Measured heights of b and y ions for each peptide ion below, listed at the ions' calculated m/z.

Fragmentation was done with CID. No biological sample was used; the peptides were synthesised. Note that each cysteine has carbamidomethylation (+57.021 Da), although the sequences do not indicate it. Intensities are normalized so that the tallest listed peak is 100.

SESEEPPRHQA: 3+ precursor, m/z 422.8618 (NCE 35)
217.082 15 b2+
218.114 1 y2+
353.193 5 y6++
482.236 4 y8++
525.752 100 y9++

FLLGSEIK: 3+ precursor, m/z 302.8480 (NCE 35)
260.197 75 y2+
261.160 100 b2+
267.150 12 y5++
389.239 37 y3+
518.297 62 b5+

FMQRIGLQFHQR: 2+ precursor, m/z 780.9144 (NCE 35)
279.116 3 b2+
303.178 14 y2+
407.175 7 b3+
423.736 8 b7++
440.236 24 y3+
487.766 3 b8++
561.300 2 b9++
563.276 36 b4+
577.831 12 y9++
587.305 31 y4+
629.829 27 b10++
641.860 14 y10++
676.360 19 b5+
693.859 59 b11++
707.380 10 y11++
715.363 34 y5+
733.381 12 b6+
828.448 19 y6+
846.465 15 b7+
885.469 100 y7+
974.524 34 b8+
998.553 76 y8+
1121.592 37 b9+
1258.651 36 b10+
1386.710 49 b11+

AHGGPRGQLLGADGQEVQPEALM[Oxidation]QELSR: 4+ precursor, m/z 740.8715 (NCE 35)
262.151 6 y2+
316.672 2 y5++
372.540 2 b12+++
375.235 5 y3+
390.189 2 y6++
437.736 2 b9++
482.250 2 y8++
494.278 5 b10++
504.278 7 y4+
522.789 2 b11++
546.771 1 y9++
548.613 33 b17+++
558.307 5 b12++
576.300 2 b6+
591.299 9 b18+++
595.298 76 y10++
615.821 10 b13++
632.336 6 y5+
633.322 4 b7+
644.331 4 b14++
659.327 14 y11++
666.664 6 b20+++
690.344 15 b21+++
708.361 26 b15++
728.038 14 b22+++
772.882 93 b16++
773.383 31 y13++
777.050 11 b23+++
779.372 11 y6+
819.736 8 b24+++
822.416 32 b17++
847.762 3 y23+++
862.750 34 b25+++
865.923 4 y15++
874.464 2 b9+
880.113 2 y24+++
886.445 100 b18++
892.456 9 y7+
899.120 2 y25+++
900.445 44 b26+++
918.128 3 y26+++
923.436 11 y16++
929.456 20 b27+++
934.972 5 b19++
963.493 6 y8+
987.548 2 b10+
999.493 6 b20++
1035.012 3 b21++
1044.570 2 b11+
1091.554 5 b22++
1092.535 4 y9+
1165.071 2 b23++
1189.588 36 y10+
1293.622 1 b25++
1317.647 4 y11+
1319.666 2 y24++

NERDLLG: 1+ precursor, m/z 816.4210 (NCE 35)
244.093 4 b2+
400.194 8 b3+
417.234 3 y4+
515.221 48 b4+
573.336 100 y5+
628.305 23 b5+
702.378 12 y6+
741.389 67 b6+

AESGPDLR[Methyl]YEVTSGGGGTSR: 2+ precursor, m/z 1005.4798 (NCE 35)
591.284 2 y7+
670.831 2 y13++
678.317 2 y8+
727.373 100 y14++
779.364 4 y9+
840.421 1 b8+
861.924 2 y17++
878.433 7 y10+
905.440 32 y18++
1132.527 4 b10+
1170.539 12 y12+
1231.595 2 b11+
1332.643 1 b12+

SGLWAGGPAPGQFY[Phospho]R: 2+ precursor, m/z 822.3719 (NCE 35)
258.145 2 b3+
418.149 4 y2+
444.224 9 b4+
459.697 1 y7++
508.223 2 y8++
515.261 18 b5+
536.734 2 y9++
565.217 13 y3+
572.283 14 b6+
600.763 4 y11++
629.304 15 b7+
693.803 28 y12++
726.357 5 b8+
750.297 12 y5+
778.856 11 y14++
797.394 41 b9+
847.350 100 y6+
894.447 2 b10+
918.387 4 y7+
951.468 3 b11+
1015.440 47 y8+
1072.461 42 y9+
1079.527 8 b12+
1129.483 73 y10+
1200.520 36 y11+
1226.595 5 b13+
1386.599 2 y12+
1469.625 5 b14+

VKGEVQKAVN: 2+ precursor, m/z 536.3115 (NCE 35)
228.171 9 b2+
232.129 1 y2+
385.232 3 b7++
414.235 9 b4+
420.751 7 b8++
431.261 7 y4+
470.285 100 b9++
486.777 27 y9++
513.303 19 b5+
559.320 3 y5+
641.362 9 b6+
658.388 6 y6+
769.457 8 b7+
787.431 2 y7+
840.494 4 b8+
844.452 45 y8+
939.562 12 b9+
972.547 3 y9+

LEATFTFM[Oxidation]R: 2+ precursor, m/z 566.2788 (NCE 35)
175.119 6 y1+
243.134 52 b2+
285.639 6 y4++
314.171 24 b3+
322.154 9 y2+
359.173 6 y5++
409.697 6 y6++
415.219 18 b4+
445.215 15 y7++
469.223 27 y3+
509.737 30 y8++
663.335 9 b6+
717.339 48 y5+
810.403 3 b7+
818.387 36 y6+
889.424 100 y7+
957.439 6 b8+
1018.466 6 y8+

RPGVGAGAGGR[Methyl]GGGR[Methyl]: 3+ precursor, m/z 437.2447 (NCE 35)
189.135 4 y1+
254.161 4 b2+
269.658 1 b6++
294.172 2 y6++
298.169 4 b7++
303.178 4 y3+
311.183 2 b3+
322.683 3 y7++
333.688 4 b8++
358.202 1 y8++
360.199 29 y4+
362.198 4 b9++
386.712 4 y9++
410.251 2 b4+
422.231 5 y10++
450.742 12 y11++
467.272 6 b5+
475.768 7 b11++
500.276 9 y12++
504.278 1 b12++
528.786 23 y13++
530.316 2 y5+
532.789 2 b13++
538.310 4 b6+
561.300 17 b14++
577.313 100 y14++
595.331 10 b7+
666.368 5 b8+
723.390 6 b9+
780.411 8 b10+

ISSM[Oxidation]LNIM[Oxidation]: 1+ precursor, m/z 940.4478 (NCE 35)
279.137 1 y2+
393.180 5 y3+
435.191 8 b4+
506.264 12 y4+
548.275 9 b5+
653.300 6 y5+
662.318 41 b6+
740.332 44 y6+
775.402 100 b7+
827.364 3 y7+

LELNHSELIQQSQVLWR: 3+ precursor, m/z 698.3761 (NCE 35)
243.134 2 b2+
361.198 66 y2+
394.724 1 y6++
458.754 7 y7++
468.743 10 b8++
470.261 2 b4+
474.282 47 y3+
522.783 29 y8++
525.285 24 b9++
573.351 35 y4+
579.325 9 y9++
589.314 43 b10++
607.320 2 b5+
635.867 4 y10++
653.344 53 b11++
701.409 2 y5+
743.904 3 y12++
760.889 29 b13++
788.441 50 y6+
810.423 74 b14++
812.434 2 y13++
823.394 8 b7+
866.965 100 b15++
869.455 3 y14++
916.500 41 y7+
925.997 9 y15++
936.479 33 b8+
960.005 50 b16++
1044.558 21 y8+
1049.563 49 b9+
1177.621 9 b10+
1305.680 2 b11+

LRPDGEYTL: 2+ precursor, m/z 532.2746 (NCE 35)
233.150 11 y2+
270.192 9 b2+
396.213 3 y3+
416.203 5 b7++
466.727 100 b8++
475.733 3 y8++
482.272 5 b4+
668.336 11 b6+
794.357 18 y7+
831.400 31 b7+
932.447 16 b8+

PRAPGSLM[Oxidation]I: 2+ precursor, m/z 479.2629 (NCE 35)
254.161 7 b2+
279.137 18 y2+
325.198 10 b3+
340.198 7 b7++
392.221 3 y3+
413.716 100 b8++
422.251 7 b4+
566.305 6 b6+
633.328 11 y6+
679.389 37 b7+
704.365 5 y7+
826.424 8 b8+